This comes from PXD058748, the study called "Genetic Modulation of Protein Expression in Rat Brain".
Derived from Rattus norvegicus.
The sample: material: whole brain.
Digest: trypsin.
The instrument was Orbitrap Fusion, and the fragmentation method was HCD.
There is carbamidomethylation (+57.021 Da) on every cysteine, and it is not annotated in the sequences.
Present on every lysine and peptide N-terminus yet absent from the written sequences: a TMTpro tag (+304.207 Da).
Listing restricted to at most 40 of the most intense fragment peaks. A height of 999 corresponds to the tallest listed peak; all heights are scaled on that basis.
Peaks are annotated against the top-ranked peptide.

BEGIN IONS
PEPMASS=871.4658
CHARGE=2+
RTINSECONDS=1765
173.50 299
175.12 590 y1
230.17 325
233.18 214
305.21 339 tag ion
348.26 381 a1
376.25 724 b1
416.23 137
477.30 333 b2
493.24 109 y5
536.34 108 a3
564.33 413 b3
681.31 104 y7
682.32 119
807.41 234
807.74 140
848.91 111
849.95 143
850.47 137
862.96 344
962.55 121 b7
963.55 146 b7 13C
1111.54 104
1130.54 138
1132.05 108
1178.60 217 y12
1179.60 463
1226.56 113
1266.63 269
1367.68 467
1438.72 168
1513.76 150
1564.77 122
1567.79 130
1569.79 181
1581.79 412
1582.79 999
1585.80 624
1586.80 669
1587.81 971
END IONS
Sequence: ATSPSTLVSTGSSSR
Match probability: 0.99
Elemental formula: C65[13C]7H125N19[15N]2O28 | Theoretical neutral mass: 1740.9178 Da | Precursor error: -0.5 ppm | Share of listed intensity explained: 30% | Bond coverage: 7 of 14 | Protein match: Microtubule-associated protein 4 (Map4, Q5M7W5) | Position in protein: 784-798 | Species: Rattus norvegicus | Precursor neutral mass: 1740.917 Da | Residues whose order the peaks leave open: P4-L7, S9-T10, G11-S14